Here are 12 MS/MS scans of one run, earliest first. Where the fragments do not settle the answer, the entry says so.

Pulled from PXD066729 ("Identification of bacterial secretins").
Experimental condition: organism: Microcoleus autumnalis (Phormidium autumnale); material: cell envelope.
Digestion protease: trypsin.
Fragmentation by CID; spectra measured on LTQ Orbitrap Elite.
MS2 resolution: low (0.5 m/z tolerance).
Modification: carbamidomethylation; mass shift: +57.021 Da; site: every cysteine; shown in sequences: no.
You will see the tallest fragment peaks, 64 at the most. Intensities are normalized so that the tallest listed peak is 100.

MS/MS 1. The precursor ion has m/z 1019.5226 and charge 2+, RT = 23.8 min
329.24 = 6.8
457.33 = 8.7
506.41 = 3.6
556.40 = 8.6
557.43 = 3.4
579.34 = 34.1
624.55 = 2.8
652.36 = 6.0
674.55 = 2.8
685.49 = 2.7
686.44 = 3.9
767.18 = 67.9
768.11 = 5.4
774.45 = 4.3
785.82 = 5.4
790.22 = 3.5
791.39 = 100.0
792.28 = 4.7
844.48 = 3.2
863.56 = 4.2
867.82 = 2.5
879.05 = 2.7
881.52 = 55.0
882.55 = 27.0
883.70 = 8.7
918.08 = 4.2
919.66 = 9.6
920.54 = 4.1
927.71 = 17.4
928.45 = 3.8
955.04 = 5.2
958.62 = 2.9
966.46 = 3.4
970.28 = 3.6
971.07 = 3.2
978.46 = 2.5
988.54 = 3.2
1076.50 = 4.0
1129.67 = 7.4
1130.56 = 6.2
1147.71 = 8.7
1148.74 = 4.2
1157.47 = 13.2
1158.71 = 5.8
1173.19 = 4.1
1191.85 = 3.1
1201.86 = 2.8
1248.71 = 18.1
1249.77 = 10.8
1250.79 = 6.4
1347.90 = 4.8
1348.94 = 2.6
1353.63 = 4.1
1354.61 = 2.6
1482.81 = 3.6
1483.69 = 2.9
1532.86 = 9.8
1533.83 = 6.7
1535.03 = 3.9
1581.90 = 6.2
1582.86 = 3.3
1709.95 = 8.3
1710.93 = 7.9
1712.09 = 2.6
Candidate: VTSW[+31.9898]GQVTEHPVEVKPGR 85%
Formula: C89H140N26O29
Share of listed intensity explained: 73%
What each peak is: {"y3": 329.24, "y4": 457.33, "y5": 556.40, "y6": 685.49, "y8": 881.52, "y10": 1147.71, "y11": 1248.71, "y12": 1347.90, "y12^2": 674.55, "y14": 1532.86, "y14^2": 767.18, "y16^2": 919.66, "b10": 1157.47, "b10^2": 579.34, "b12": 1353.63, "b13": 1482.81, "b14": 1581.90, "b14^2": 791.39, "b15": 1709.95, "y5 M+1": 557.43, "y8 M+1": 882.55, "y10 M+1": 1148.74, "y11 M+1": 1249.77, "y12 M+1": 1348.94, "b12 M+1": 1354.61, "b13 M+1": 1483.69, "y14 M+1": 1533.83, "b14 M+1": 1582.86, "b15 M+1": 1710.93}

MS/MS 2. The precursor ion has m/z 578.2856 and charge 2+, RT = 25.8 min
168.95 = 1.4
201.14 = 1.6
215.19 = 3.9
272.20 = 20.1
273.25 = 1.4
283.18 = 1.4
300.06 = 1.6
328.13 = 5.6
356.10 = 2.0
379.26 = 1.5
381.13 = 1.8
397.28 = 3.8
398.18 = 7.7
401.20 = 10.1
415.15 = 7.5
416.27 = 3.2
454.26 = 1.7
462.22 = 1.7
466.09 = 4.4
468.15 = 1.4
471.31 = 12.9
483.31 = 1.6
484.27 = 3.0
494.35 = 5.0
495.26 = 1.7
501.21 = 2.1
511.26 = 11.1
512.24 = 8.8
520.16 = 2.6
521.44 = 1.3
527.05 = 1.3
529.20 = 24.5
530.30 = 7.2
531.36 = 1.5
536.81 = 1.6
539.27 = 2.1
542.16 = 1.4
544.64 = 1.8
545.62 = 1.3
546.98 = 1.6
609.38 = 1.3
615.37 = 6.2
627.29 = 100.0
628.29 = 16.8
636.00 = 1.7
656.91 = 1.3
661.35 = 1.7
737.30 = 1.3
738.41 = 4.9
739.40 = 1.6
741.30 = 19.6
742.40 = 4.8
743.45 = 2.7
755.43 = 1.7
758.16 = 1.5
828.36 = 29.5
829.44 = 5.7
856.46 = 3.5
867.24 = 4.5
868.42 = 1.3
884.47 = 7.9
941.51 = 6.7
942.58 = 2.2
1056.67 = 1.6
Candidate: VDISNPEQ[+0.9840]PR 99%
Formula: C48H78N14O19
Share of listed intensity explained: 77%
What each peak is: {"y2": 272.20, "y3": 401.20, "y5": 627.29, "y6": 741.30, "y7": 828.36, "y8": 941.51, "y8^2": 471.31, "b2": 215.19, "b3": 328.13, "b4": 415.15, "b5": 529.20, "b8": 884.47, "b4-18": 397.28, "b4-17": 398.18, "b5-18": 511.26, "b7-17": 738.41, "a5": 501.21, "a8": 856.46, "y5 M+1": 628.29, "b7-17 M+1": 739.40, "y6 M+1": 742.40, "y7 M+1": 829.44, "y8 M+1": 942.58}

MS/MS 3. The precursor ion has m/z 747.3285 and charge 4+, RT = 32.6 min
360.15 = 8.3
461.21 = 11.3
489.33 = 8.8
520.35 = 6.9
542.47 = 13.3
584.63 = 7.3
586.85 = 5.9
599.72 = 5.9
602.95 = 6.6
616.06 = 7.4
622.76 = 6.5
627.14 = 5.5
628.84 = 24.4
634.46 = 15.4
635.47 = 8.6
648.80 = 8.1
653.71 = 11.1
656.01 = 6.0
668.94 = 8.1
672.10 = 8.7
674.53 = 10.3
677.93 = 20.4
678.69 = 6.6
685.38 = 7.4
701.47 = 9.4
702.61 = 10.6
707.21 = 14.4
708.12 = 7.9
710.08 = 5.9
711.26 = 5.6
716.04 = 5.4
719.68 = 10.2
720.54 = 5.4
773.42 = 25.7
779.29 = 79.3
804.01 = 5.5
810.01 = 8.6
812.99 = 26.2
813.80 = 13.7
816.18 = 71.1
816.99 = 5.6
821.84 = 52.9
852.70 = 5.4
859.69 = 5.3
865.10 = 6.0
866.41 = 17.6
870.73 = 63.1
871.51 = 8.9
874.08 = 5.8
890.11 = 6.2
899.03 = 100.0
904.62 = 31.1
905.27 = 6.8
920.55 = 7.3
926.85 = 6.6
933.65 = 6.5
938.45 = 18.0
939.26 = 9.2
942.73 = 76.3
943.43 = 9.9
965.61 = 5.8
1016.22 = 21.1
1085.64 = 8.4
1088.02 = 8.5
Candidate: QFTFQCGSFSGDGSGLHHAVGAW[+31.9898]DETR 85%
Formula: C128H180N38O44S
Share of listed intensity explained: 57%
What each peak is: {"y4": 520.35, "y7": 866.41, "y8": 965.61, "y15^2": 812.99, "y15^3": 542.47, "y17^2": 899.03, "y18^2": 942.73, "y18^3": 628.84, "y19^2": 1016.22, "y19^3": 677.93, "y21^2": 1088.02, "y22^3": 779.29, "y23^3": 821.84, "b3-17": 360.15, "b13-18^2": 701.47, "y16^2 or y24^3": 870.73, "y25^3 or b25^3": 904.62, "b8-18 or b26^3": 938.45}

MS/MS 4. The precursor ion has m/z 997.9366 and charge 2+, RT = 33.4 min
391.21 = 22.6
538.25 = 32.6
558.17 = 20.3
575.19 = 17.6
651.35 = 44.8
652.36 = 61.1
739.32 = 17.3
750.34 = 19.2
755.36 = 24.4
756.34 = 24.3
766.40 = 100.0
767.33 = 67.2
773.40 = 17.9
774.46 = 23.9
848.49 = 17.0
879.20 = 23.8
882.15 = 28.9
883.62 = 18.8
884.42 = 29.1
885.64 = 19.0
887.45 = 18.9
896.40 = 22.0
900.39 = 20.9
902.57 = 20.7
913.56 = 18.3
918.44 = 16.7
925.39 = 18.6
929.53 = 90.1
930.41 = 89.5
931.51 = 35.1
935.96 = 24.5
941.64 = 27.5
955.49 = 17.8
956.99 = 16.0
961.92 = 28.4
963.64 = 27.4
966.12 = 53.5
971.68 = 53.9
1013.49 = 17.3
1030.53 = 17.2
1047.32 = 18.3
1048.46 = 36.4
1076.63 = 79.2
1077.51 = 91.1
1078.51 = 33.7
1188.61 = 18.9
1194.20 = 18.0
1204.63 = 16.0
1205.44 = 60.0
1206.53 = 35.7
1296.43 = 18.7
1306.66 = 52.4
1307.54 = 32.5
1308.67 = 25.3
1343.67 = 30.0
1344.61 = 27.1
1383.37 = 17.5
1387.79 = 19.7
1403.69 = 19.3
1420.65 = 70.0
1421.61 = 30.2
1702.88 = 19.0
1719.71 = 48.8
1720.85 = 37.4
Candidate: FGAGNQNTQFYDNFN[+0.9840]TR 85%; FGAGNQNTQFYDN[+0.9840]FNTR 5%
Formula: C87H119N25O30
Share of listed intensity explained: 46%
What each peak is (top candidate): {"y3": 391.21, "y4": 538.25, "y5": 652.36, "y7": 930.41, "y8": 1077.51, "y9": 1205.44, "y10": 1306.66, "y11": 1420.65, "y14": 1719.71, "b6": 575.19, "b9": 918.44, "b12": 1343.67, "y6-17": 750.34, "y9-17": 1188.61, "y11-17": 1403.69, "b6-17": 558.17, "b8-17": 773.40, "b9-18": 900.39, "b10-17": 1048.46, "y7 M+1": 931.51, "y8 M+1": 1078.51, "y9 M+1": 1206.53, "y10 M+1": 1307.54, "b12 M+1": 1344.61, "y11 M+1": 1421.61, "y14 M+1": 1720.85}

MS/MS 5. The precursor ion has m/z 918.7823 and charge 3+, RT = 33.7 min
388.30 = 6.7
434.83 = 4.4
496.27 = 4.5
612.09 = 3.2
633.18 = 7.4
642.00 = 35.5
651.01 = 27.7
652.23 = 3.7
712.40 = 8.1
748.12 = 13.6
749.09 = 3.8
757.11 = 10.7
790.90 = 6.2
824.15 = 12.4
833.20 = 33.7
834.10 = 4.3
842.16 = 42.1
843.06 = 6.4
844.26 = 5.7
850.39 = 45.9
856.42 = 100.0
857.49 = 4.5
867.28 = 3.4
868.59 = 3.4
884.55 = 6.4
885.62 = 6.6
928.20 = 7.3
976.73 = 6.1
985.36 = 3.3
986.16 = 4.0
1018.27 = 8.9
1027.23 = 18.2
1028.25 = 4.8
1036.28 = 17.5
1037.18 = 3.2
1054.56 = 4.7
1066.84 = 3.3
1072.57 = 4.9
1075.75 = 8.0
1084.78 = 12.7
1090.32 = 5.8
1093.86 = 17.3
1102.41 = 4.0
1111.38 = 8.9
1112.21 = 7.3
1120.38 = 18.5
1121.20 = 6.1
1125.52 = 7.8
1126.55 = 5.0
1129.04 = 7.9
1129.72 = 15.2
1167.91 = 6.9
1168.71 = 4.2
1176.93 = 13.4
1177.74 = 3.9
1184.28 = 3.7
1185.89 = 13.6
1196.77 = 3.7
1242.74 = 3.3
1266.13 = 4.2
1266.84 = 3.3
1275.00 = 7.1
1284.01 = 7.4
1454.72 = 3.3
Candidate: TSPVLADTDGDGIPDGLEDLNRN[+0.9840]GRR 85%; TSPVLADTDGDGIPDGLEDLN[+0.9840]RNGRR 5%
Formula: C112H184N36O45
Share of listed intensity explained: 57%
What each peak is (top candidate): {"y3": 388.30, "y11^2": 651.01, "y13^2": 757.11, "y15^2": 842.16, "y17^2": 928.20, "y19^2": 1036.28, "y20^2": 1093.86, "y21^2": 1129.04, "y22^2": 1185.89, "y23^3": 824.15, "y24^3": 856.42, "b11": 1072.57, "b13": 1242.74, "b15": 1454.72, "b23^2": 1184.28, "y15-18^2": 833.20, "y19-18^2": 1027.23, "y20-18^2": 1084.78, "b11-18": 1054.56, "b12-18": 1111.38, "y21-18^2 or y21-17^2": 1120.38, "y22-18^2 or y22-17^2": 1176.93, "b12-18 M+1": 1112.21}

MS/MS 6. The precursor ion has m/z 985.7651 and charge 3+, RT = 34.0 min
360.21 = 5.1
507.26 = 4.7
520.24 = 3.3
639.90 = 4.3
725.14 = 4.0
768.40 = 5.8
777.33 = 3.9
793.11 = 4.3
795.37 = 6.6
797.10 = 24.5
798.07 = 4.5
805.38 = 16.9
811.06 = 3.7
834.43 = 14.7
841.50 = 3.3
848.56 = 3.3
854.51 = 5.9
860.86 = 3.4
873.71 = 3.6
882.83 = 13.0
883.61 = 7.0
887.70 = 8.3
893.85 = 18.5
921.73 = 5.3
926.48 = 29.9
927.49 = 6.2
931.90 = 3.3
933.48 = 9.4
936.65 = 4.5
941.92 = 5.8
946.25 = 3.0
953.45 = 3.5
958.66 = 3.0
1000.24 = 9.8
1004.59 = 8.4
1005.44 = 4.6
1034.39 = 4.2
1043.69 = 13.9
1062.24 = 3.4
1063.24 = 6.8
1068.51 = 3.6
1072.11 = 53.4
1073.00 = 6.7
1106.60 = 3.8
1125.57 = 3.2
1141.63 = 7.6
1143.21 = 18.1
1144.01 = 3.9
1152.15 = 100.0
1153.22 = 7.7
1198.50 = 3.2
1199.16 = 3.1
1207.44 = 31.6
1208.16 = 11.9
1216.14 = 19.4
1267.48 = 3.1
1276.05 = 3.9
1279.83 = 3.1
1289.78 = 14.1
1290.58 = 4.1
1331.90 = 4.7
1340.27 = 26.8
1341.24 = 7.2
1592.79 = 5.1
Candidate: Q[+0.9840]FTFQCGSFSGN[+0.9840]GSGLHHAVGAWDETR 90%; QFTFQ[+0.9840]CGSFSGN[+0.9840]GSGLHHAVGAWDETR 5%
Formula: C128H179N37O43S
Share of listed intensity explained: 71%
What each peak is (top candidate): {"y4": 520.24, "y6": 777.33, "y7": 834.43, "y8": 933.48, "y9": 1004.59, "y10": 1141.63, "y11^2": 639.90, "y13^2": 725.14, "y15": 1592.79, "y15^2": 797.10, "y17^2": 882.83, "y18^2": 926.48, "y19^2": 1000.24, "y20^2": 1043.69, "y21^2": 1072.11, "y22^2": 1152.15, "y23^2": 1216.14, "y24^2": 1289.78, "y25^2": 1340.27, "y25^3": 893.85, "b22^2": 1125.57, "b24^2": 1276.05, "y22-18^2": 1143.21, "b3-18": 360.21, "b6-18": 795.37, "y23-18^2 or y23-17^2": 1207.44, "y9 M+1": 1005.44}

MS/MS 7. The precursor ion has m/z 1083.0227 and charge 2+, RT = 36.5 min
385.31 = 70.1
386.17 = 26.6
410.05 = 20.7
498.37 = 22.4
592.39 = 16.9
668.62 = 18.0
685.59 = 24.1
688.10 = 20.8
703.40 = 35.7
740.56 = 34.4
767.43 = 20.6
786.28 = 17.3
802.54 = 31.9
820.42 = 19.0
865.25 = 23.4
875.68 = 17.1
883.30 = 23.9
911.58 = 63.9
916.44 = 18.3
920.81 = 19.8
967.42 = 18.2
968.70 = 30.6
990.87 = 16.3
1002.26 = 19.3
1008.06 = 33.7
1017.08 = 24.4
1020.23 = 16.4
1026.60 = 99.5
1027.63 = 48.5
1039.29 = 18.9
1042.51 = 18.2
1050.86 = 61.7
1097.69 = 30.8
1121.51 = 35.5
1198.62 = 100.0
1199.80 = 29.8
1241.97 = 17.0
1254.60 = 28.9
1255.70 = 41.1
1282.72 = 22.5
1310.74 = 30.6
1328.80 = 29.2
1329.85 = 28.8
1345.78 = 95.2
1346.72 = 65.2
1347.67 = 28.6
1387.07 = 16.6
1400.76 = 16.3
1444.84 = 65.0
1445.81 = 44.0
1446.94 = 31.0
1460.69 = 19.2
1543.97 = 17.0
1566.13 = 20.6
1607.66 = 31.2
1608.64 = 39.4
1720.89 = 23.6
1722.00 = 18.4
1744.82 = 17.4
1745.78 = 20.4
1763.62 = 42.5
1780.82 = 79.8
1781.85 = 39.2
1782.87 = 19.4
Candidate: N[+0.9840]GGSQLYVM[+15.9949]TADGNNQLPLR 75%; NGGSQ[+0.9840]LYVM[+15.9949]TADGNNQLPLR 15%
What each peak is (top candidate): {"y3": 385.31, "y4": 498.37, "y6": 740.56, "y8": 911.58, "y9": 1026.60, "y10": 1097.69, "y11": 1198.62, "y12": 1345.78, "y13": 1444.84, "y14": 1607.66, "y15": 1720.89, "y17^2": 968.70, "b8": 820.42, "b9": 967.42, "b12": 1254.60, "b17": 1780.82, "b7-18": 703.40, "b8-18": 802.54, "b11-18": 1121.51, "y9 M+1": 1027.63, "y11 M+1": 1199.80, "y12 M+1": 1346.72, "y13 M+1": 1445.81, "y15 M+1": 1722.00, "b17 M+1": 1781.85}

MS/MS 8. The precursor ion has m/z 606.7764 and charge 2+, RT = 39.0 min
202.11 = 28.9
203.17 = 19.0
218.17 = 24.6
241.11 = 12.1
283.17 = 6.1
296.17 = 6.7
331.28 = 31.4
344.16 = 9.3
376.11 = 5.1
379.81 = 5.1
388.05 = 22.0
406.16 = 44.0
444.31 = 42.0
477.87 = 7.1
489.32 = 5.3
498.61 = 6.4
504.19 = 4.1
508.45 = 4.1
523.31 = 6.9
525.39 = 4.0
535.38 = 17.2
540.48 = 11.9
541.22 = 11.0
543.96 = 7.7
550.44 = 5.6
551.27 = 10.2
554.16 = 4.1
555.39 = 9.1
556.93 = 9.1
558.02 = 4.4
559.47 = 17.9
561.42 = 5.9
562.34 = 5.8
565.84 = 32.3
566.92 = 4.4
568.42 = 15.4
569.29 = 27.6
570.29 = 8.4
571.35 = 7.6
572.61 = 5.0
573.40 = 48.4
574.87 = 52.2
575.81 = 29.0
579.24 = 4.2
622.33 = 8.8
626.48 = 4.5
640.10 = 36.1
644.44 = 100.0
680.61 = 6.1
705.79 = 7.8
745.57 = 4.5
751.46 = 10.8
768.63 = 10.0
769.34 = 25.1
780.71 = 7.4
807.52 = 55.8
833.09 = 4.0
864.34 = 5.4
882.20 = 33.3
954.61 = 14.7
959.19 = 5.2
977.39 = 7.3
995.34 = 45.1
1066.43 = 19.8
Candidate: [+27.9949]-DDM[+15.9949]YAELLAK 90%
Formula: C52H81N11O20S
Share of listed intensity explained: 59%
What each peak is: {"y2": 218.17, "y3": 331.28, "y4": 444.31, "y5": 573.40, "y6": 644.44, "y7": 807.52, "y8": 954.61, "y8^2": 477.87, "y9^2": 535.38, "b3": 406.16, "b4": 569.29, "b5": 640.10, "b6": 769.34, "b8": 995.34, "b9": 1066.43, "y5-18": 555.39, "y6-18": 626.48, "b2-18": 241.11, "b3-18": 388.05, "b4-18": 551.27, "b7-18": 864.34, "b8-18": 977.39, "a4": 541.22, "b4 M+1": 570.29}

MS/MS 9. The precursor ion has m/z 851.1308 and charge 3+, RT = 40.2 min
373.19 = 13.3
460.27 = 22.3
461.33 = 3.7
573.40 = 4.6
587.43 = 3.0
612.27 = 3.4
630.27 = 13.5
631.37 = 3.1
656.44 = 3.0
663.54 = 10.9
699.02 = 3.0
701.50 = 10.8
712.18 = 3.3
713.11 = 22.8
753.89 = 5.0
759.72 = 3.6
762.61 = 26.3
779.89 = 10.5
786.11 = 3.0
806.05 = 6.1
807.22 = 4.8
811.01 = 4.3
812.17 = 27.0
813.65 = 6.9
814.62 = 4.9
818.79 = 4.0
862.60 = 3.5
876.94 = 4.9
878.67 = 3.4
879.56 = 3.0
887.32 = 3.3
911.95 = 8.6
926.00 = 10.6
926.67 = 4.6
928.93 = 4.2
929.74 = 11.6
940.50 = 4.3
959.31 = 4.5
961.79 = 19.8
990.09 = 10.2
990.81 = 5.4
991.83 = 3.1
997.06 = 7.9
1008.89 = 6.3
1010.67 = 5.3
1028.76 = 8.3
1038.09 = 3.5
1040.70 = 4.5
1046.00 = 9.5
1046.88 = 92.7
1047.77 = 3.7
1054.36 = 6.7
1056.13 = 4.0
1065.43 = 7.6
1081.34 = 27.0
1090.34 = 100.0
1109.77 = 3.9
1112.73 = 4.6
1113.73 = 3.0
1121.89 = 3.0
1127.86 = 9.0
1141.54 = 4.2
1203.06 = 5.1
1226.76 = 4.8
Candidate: VPHAPLAPDEGQLVVVVEAGLSPEK 90%
Formula: C115H187N29O36
Share of listed intensity explained: 68%
What each peak is: {"y3": 373.19, "y4": 460.27, "y5": 573.40, "y6": 630.27, "y7": 701.50, "y9": 929.74, "y10": 1028.76, "y11": 1127.86, "b13^2": 663.54, "b14^2": 713.11, "b15^2": 762.61, "b16^2": 812.17, "b18^2": 926.00, "b19^2": 961.79, "b20^2": 990.09, "b21^2": 1046.88, "b22^2": 1090.34, "b22-18^2": 1081.34, "y4 M+1": 461.33, "y6 M+1": 631.37}

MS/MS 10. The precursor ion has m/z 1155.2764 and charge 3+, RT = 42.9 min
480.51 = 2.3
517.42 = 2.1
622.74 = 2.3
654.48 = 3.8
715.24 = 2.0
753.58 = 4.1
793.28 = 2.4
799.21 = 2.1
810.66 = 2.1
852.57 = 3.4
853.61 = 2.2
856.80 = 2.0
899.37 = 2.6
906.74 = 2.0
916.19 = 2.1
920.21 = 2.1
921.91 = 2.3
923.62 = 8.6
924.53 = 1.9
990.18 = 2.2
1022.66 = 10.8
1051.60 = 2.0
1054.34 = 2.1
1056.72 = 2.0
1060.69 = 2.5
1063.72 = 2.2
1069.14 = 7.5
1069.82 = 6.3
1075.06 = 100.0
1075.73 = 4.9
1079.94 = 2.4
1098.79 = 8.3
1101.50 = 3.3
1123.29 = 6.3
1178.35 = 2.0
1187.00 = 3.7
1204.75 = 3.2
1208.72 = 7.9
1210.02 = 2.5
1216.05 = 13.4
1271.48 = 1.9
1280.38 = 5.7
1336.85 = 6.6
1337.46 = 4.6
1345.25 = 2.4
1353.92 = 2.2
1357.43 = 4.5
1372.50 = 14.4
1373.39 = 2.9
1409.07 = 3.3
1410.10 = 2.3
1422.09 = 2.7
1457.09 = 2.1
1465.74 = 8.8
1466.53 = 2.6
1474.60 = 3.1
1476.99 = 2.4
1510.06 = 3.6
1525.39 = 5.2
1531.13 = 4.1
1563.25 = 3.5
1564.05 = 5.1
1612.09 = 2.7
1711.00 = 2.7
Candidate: no confident match

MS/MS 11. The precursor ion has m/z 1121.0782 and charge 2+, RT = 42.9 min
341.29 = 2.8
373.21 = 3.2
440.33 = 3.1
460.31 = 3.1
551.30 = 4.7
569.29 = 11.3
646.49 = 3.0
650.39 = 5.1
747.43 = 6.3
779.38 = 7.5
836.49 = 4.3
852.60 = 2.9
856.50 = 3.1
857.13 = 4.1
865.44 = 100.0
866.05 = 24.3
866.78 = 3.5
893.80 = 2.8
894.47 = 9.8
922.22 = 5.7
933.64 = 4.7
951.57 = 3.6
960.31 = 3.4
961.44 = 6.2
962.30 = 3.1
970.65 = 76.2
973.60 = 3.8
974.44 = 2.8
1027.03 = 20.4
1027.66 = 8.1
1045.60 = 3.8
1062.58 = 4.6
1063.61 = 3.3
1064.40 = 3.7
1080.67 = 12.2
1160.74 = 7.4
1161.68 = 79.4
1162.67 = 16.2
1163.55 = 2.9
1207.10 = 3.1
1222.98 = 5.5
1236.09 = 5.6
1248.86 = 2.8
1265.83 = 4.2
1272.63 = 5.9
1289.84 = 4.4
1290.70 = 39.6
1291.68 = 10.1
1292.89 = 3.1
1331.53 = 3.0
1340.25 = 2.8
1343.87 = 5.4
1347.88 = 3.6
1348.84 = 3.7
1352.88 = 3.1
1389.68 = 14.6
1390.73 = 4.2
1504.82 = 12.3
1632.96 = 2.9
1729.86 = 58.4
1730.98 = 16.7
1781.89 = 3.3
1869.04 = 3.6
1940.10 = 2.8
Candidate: TSLPLPQDVEPGIFTWSPQ[+0.9840]K 98%
Formula: C104H157N23O32
Share of listed intensity explained: 78%
What each peak is: {"y3": 373.21, "y4": 460.31, "y5": 646.49, "y6": 747.43, "y7": 894.47, "y10": 1161.68, "y11": 1290.70, "y12": 1389.68, "y13": 1504.82, "y14": 1632.96, "y15": 1729.86, "y15^2": 865.44, "y16^2": 922.22, "y17": 1940.10, "y17^2": 970.65, "y18^2": 1027.03, "b8": 852.60, "b9": 951.57, "b10": 1080.67, "b13": 1347.88, "b16": 1781.89, "b17": 1869.04, "y11-18": 1272.63, "y15-18^2": 856.50, "b9-18": 933.64, "b10-18": 1062.58, "b11-17": 1160.74, "y10 M+1": 1162.67, "y11 M+1": 1291.68, "b13 M+1": 1348.84, "y12 M+1": 1390.73, "y15 M+1": 1730.98}

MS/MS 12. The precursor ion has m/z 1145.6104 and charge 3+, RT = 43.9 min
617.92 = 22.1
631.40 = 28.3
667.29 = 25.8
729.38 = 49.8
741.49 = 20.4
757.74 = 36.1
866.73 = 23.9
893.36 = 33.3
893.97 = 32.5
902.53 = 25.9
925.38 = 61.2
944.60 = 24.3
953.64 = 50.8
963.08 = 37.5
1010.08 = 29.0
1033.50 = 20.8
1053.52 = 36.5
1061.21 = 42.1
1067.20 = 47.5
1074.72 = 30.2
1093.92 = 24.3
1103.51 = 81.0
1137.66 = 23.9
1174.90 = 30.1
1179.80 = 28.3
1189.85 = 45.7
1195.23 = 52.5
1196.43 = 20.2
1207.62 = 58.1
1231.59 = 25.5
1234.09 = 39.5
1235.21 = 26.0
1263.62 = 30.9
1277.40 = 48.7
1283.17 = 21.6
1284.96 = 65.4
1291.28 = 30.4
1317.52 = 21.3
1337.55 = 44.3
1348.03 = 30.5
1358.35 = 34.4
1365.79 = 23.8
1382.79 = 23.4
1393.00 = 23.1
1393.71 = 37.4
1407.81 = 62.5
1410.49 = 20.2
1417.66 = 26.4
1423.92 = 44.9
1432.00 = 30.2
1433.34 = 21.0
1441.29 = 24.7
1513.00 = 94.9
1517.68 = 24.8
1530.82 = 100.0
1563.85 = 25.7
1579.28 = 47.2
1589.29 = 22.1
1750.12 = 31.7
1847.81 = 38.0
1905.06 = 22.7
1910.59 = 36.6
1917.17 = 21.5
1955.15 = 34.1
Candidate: GVVGAQVSFLTEAGTIGPSAVSVTDVVGNAEVLYK 45%
What each peak is: {"y8": 893.36, "y18": 1847.81, "y19": 1905.06, "b15": 1417.66, "b16": 1530.82, "b30^2": 1393.00, "y24-18^2": 1179.80, "b28-18^2": 1291.28, "a13": 1231.59}